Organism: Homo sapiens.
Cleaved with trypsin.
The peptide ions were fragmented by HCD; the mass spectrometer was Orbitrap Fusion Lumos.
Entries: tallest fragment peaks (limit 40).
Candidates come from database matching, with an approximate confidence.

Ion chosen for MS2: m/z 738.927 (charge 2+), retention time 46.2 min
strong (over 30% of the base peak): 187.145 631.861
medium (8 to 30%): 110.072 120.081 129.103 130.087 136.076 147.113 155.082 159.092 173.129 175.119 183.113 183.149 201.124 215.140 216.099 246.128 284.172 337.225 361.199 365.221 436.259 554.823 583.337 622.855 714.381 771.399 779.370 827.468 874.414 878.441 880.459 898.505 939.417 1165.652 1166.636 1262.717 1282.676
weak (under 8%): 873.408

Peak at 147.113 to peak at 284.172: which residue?
It works out to 137.059, which fits histidine (H) (residue mass 137.059).

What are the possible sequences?
  TLPGPLALTSLEHK (0.99)

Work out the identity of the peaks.
147.113 -> y1 +K; 284.172 -> y2 +H; 714.381 -> y6; 827.468 -> y7 +L; 898.505 -> y8 +A; 554.823 -> y10++ +PL; 1165.652 -> y11 +G; 583.337 -> y11++; 1262.717 -> y12 +P; 631.861 -> y12++; 215.140 -> b2 +TL; 129.103 -> y1-H2O; 130.087 -> y1-NH3; 622.855 -> y12-H2O++; 187.145 -> a2; 155.082 -> int PG; 173.129 -> int SL-CO; 183.113 -> int SL-H2O; 201.124 -> int SL; 365.221 -> int LPGP; 436.259 -> int PGPLA; 110.072 -> imm(H)

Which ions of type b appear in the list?
b2.

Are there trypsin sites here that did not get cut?
Zero.